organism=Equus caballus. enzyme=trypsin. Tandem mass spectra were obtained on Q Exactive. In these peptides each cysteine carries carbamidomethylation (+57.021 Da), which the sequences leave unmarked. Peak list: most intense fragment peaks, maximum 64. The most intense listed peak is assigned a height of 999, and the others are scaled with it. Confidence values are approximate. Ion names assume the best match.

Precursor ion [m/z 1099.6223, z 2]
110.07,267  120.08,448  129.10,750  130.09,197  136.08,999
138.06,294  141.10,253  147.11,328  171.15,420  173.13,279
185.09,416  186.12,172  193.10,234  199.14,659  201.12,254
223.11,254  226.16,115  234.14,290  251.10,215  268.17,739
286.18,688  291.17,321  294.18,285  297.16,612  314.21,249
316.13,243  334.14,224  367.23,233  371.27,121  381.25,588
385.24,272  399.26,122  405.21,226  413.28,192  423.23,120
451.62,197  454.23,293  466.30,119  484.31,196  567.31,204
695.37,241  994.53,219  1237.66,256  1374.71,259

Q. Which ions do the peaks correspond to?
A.
m/z 110.07: H immonium
m/z 120.08: F immonium
m/z 129.10: y1-H2O
m/z 130.09: y1-NH3
m/z 147.11: y1
m/z 171.15: a2
m/z 173.13: internal SI-CO
m/z 186.12: internal GK
m/z 199.14: b2
m/z 201.12: internal SI
m/z 268.17: b3-H2O
m/z 286.18: b3
m/z 294.18: y2
m/z 314.21: internal SIL
m/z 371.27: a4
m/z 381.25: b4-H2O
m/z 385.24: internal SILA
m/z 399.26: b4
m/z 405.21: y3-H2O
m/z 413.28: internal VSIL
m/z 423.23: y3
m/z 695.37: y6
m/z 994.53: y8
m/z 1237.66: y10
m/z 1374.71: y11

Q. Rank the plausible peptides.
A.
* VVSILAIQHKDWLSGKEFK: 99%

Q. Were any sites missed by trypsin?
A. 2 (after K10 and K16).